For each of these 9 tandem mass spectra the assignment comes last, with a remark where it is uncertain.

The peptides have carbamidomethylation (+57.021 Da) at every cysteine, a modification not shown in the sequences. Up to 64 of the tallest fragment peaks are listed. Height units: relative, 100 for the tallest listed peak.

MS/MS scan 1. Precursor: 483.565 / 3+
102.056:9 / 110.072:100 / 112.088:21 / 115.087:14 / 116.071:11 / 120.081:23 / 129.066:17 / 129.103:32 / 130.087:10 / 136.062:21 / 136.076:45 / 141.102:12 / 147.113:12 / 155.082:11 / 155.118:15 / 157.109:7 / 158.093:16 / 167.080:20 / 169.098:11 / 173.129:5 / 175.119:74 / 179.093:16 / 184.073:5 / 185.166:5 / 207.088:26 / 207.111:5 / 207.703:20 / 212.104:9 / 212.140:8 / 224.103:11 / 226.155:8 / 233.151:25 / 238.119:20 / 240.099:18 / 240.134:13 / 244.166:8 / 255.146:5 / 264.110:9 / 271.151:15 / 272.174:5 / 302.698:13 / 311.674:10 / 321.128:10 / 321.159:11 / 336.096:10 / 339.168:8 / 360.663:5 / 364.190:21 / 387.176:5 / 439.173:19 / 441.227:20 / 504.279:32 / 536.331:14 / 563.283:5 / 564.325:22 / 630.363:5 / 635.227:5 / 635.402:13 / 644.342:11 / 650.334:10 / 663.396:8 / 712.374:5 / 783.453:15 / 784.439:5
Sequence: EQVIPGT[Phospho]PDKER
How sure: probable, 90%
Matched intensity: 21%
Interpreted peaks: 175.12 y1 | 644.34 y5 | 157.11 y1-H2O | 158.09 y1-NH3 | 364.19 y6-H3PO4++ | 441.23 y8-H3PO4++ | 240.10 b2-H2O | 339.17 b3-H2O | 102.06 a1 | 112.09 R-NH3 immonium

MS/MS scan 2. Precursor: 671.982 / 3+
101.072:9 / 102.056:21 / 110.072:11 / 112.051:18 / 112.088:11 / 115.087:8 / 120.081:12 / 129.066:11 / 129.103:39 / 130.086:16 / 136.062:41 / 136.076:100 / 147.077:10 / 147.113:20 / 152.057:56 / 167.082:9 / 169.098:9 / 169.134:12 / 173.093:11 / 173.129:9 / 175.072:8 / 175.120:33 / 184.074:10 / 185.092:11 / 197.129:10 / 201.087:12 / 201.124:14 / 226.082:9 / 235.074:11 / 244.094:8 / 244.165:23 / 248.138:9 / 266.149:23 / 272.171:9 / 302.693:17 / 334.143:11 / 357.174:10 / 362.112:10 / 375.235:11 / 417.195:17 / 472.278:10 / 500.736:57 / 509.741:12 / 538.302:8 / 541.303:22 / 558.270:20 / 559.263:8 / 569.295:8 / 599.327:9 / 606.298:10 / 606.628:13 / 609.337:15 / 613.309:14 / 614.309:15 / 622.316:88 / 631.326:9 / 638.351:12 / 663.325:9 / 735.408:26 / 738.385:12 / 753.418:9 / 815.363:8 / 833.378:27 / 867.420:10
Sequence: M[Oxidation]SVVNDSGVYLPPS[Phospho]PVEK
How sure: probable, 90%
Matched intensity: 31%
Interpreted peaks: 147.11 y1 | 472.28 y4 | 833.38 y7 | 417.20 y7++ | 235.07 b2 | 334.14 b3 | 129.10 y1-H2O | 130.09 y1-NH3 | 541.30 y5-H3PO4 | 638.35 y6-H3PO4 | 735.41 y7-H3PO4 | 815.36 y7-H2O | 362.11 internal PPS[Phospho] | 102.06 E immonium | 136.08 Y immonium

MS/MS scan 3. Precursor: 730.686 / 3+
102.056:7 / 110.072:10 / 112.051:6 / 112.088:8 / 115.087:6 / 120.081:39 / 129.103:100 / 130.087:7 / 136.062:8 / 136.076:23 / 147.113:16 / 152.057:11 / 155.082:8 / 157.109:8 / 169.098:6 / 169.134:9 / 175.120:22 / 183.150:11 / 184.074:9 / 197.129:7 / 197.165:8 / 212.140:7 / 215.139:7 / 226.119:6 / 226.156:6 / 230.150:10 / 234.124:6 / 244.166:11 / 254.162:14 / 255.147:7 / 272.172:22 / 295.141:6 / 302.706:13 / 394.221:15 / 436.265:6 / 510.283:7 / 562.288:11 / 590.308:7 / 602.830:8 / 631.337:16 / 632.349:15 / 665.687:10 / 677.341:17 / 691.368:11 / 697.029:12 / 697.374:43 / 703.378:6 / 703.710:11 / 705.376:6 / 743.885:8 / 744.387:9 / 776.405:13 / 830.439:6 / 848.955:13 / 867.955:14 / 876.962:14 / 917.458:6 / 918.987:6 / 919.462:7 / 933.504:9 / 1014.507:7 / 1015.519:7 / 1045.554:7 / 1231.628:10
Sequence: KLGGGRIS[Phospho]PTS[Phospho]SIVSGFNPR
How sure: unlikely, 30%
Alternative assignments: KLGGGRIS[Phospho]PTSS[Phospho]IVSGFNPR (unlikely, 30%); KLGGGRISPT[Phospho]S[Phospho]SIVSGFNPR (unlikely, 10%); KLGGGRISPT[Phospho]SS[Phospho]IVSGFNPR (unlikely, 10%); none of these (unlikely, 20%)
Interpreted peaks for the first candidate: 175.12 y1 | 272.17 y2 | 590.31 y5 | 677.34 y6 | 776.41 y7 | 157.11 y1-H2O | 254.16 y2-H2O | 255.15 y2-NH3 | 1045.55 y10-H3PO4 | 112.09 R-NH3 immonium | 120.08 F immonium

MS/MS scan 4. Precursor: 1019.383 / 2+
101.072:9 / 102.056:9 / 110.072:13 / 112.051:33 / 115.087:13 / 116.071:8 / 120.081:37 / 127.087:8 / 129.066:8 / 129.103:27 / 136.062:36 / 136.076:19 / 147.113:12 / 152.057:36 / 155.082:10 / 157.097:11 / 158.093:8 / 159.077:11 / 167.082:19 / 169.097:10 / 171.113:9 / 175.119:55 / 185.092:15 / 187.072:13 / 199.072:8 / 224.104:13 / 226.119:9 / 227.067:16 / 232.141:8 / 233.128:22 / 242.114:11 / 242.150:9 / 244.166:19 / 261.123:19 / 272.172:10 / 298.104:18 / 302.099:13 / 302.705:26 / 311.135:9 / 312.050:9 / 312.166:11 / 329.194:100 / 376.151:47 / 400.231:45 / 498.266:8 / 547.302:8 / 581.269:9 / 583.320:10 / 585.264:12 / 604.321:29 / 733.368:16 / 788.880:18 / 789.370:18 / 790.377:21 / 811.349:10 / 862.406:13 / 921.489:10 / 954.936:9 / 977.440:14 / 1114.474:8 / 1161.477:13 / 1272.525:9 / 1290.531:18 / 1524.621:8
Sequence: SSSGPSFES[Phospho]DDEEGFAPGR
How sure: probable, 90%
Matched intensity: 39%
Interpreted peaks: 175.12 y1 | 232.14 y2 | 329.19 y3 | 400.23 y4 | 547.30 y5 | 604.32 y6 | 733.37 y7 | 862.41 y8 | 977.44 y9 | 158.09 y1-NH3 | 312.17 y3-NH3 | 1161.48 y11-H3PO4 | 1290.53 y12-H3PO4 | 1524.62 y14-H3PO4 | 811.35 y15-H3PO4++ | 224.10 internal SGP-H2O | 226.12 internal APG | 242.11 internal SGP | 102.06 E immonium | 120.08 F immonium

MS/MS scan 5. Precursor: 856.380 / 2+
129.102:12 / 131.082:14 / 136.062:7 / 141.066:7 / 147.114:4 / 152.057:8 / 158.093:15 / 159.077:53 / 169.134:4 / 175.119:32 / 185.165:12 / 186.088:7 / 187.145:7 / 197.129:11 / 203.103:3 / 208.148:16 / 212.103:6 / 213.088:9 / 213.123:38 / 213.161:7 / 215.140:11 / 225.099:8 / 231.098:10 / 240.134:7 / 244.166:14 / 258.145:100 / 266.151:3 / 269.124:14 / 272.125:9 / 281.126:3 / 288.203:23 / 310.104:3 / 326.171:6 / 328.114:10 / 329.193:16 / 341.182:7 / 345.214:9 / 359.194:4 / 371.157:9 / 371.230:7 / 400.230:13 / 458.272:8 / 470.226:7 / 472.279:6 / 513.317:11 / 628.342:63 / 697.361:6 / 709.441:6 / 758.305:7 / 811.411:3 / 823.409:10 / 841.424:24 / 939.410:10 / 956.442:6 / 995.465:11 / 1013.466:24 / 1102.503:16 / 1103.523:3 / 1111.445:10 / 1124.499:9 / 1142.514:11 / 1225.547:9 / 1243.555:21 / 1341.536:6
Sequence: SAVITEGDGSS[Phospho]PNELR
How sure: probable, 95%
Matched intensity: 61%
Interpreted peaks: 175.12 y1 | 288.20 y2 | 628.34 y5 | 1111.45 y10 | 1341.54 y12 | 159.08 b2 | 258.15 b3 | 371.23 b4 | 472.28 b5 | 158.09 y1-NH3 | 697.36 y6-H3PO4 | 841.42 y8-H3PO4 | 956.44 y9-H3PO4 | 1013.47 y10-H3PO4 | 1142.51 y11-H3PO4 | 1243.56 y12-H3PO4 | 141.07 b2-H2O | 240.13 b3-H2O | 131.08 a2 | 185.17 internal VI-CO | 187.15 internal IT-CO | 197.13 internal IT-H2O | 203.10 internal TE-CO | 212.10 internal PN | 213.09 internal TE-H2O | 213.16 internal VI | 215.14 internal IT | 231.10 internal TE

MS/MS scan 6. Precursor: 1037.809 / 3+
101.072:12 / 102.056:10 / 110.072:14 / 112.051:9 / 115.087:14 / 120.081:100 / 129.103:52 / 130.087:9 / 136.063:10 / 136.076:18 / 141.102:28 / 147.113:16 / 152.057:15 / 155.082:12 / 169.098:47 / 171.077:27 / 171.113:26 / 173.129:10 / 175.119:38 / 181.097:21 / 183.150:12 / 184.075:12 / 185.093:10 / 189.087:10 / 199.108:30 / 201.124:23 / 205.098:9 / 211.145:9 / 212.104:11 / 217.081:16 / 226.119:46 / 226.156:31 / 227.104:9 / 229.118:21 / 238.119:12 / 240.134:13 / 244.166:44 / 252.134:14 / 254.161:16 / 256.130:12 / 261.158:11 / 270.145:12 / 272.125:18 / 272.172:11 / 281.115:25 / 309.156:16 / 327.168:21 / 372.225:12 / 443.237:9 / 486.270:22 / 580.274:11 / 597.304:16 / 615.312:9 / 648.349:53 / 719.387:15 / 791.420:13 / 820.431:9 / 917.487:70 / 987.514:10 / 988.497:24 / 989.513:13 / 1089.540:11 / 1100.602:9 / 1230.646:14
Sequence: TDSAFLRPVLM[Oxidation]SSASFS[Phospho]EGDPTAPTFQR
How sure: unlikely, 30%
Alternative assignments: TDSAFLRPVLM[Oxidation]SSAS[Phospho]FSEGDPTAPTFQR (unlikely, 20%); TDSAFLRPVLM[Oxidation]S[Phospho]SASFSEGDPTAPTFQR (unlikely, 20%); TDSAFLRPVLM[Oxidation]SS[Phospho]ASFSEGDPTAPTFQR (unlikely, 15%)
Interpreted peaks for the first candidate: 175.12 y1 | 648.35 y5 | 719.39 y6 | 820.43 y7 | 917.49 y8 | 1089.54 y10 | 217.08 b2 | 791.42 b7 | 987.51 b9 | 1100.60 b10 | 615.31 b11-H2O++ | 189.09 a2 | 252.13 internal PTA-H2O | 270.15 internal PTA | 101.07 Q immonium | 102.06 E immonium | 120.08 F immonium

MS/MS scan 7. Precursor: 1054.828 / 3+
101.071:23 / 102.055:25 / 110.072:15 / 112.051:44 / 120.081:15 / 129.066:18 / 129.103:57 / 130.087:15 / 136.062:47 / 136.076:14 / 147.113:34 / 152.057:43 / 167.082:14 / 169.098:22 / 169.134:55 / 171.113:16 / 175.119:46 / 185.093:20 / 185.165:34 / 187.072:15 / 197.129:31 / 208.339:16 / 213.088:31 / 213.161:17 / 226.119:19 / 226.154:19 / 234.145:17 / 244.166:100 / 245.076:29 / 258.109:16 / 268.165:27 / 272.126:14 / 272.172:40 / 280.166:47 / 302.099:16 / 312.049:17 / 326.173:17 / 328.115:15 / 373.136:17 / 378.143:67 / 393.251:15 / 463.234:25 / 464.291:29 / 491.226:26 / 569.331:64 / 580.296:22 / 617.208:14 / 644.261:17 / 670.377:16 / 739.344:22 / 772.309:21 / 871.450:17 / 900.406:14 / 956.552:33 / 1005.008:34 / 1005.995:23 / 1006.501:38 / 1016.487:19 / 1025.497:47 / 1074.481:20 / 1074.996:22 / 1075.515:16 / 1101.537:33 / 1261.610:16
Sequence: S[Phospho]PLIASTPSNETDQPVASSVTENSTPDLPK
How sure: probable, 90%
Matched intensity: 38%
Interpreted peaks: 147.11 y1 | 244.17 y2 | 569.33 y5 | 670.38 y6 | 871.45 y8 | 1101.54 y10 | 378.14 b3 | 491.23 b4 | 129.10 y1-H2O | 130.09 y1-NH3 | 226.15 y2-H2O | 167.08 b2-H3PO4 | 280.17 b3-H3PO4 | 393.25 b4-H3PO4 | 464.29 b5-H3PO4 | 463.23 a4 | 268.17 internal PVA | 326.17 internal PDL | 101.07 Q immonium | 102.06 E immonium

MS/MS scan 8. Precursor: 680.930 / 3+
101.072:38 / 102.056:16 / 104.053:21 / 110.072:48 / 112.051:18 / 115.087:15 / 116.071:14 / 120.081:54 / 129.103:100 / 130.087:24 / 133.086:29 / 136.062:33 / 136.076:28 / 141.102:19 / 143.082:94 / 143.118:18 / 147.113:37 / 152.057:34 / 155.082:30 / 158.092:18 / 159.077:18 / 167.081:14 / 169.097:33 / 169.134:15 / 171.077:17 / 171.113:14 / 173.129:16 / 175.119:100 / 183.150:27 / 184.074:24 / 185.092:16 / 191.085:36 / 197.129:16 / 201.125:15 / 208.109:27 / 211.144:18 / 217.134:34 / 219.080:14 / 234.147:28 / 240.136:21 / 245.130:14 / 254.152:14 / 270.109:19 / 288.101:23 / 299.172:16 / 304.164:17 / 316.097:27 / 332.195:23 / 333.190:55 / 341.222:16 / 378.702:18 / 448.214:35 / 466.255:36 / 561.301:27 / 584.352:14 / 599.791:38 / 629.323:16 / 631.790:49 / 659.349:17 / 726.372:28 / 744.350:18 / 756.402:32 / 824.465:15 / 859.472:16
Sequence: SMS[Phospho]MDFPGDGKDLM[Oxidation]EER
How sure: likely, 80%
Alternative assignments: S[Phospho]MSMDFPGDGKDLM[Oxidation]EER (unlikely, 10%)
Interpreted peaks for the first candidate: 175.12 y1 | 304.16 y2 | 631.79 y11++ | 219.08 b2 | 158.09 y1-NH3 | 629.32 y5-CH4SO | 744.35 y6-CH4SO | 599.79 y11-CH4SO++ | 288.10 b3-H3PO4 | 191.09 a2 | 102.06 E immonium | 104.05 M immonium | 120.08 F immonium

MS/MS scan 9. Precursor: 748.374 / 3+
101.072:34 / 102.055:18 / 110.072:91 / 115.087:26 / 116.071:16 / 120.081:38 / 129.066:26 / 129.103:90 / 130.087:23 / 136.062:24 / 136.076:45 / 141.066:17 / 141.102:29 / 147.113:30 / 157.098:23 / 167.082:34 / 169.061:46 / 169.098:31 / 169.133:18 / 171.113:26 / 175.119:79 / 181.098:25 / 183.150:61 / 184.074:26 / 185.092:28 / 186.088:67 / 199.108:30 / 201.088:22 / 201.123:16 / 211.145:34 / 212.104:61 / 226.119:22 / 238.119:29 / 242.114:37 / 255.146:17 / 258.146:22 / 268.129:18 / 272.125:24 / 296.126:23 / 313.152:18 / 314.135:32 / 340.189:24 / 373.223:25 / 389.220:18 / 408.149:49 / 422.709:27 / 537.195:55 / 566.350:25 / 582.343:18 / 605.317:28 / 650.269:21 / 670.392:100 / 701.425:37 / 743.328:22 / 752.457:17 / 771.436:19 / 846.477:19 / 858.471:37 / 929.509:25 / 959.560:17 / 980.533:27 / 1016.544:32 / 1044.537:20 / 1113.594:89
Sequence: GQPPRS[Phospho]PTKTPSASTPSLPTR
How sure: likely, 75%
Alternative assignments: GQPPRSPTKT[Phospho]PSASTPSLPTR (unlikely, 15%); GQPPRSPT[Phospho]KTPSASTPSLPTR (unlikely, 5%)
Interpreted peaks for the first candidate: 175.12 y1 | 373.22 y3 | 670.39 y6 | 771.44 y7 | 858.47 y8 | 929.51 y9 | 1016.54 y10 | 1113.59 y11 | 186.09 b2 | 980.53 y19-H3PO4++ | 169.06 b2-NH3 | 605.32 b6-H3PO4 | 255.15 a3 | 101.07 Q immonium

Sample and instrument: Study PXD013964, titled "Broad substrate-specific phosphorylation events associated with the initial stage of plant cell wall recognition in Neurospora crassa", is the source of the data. Sample: Neurospora crassa. Proteolytic enzyme: trypsin. The peptides were measured on Q Exactive.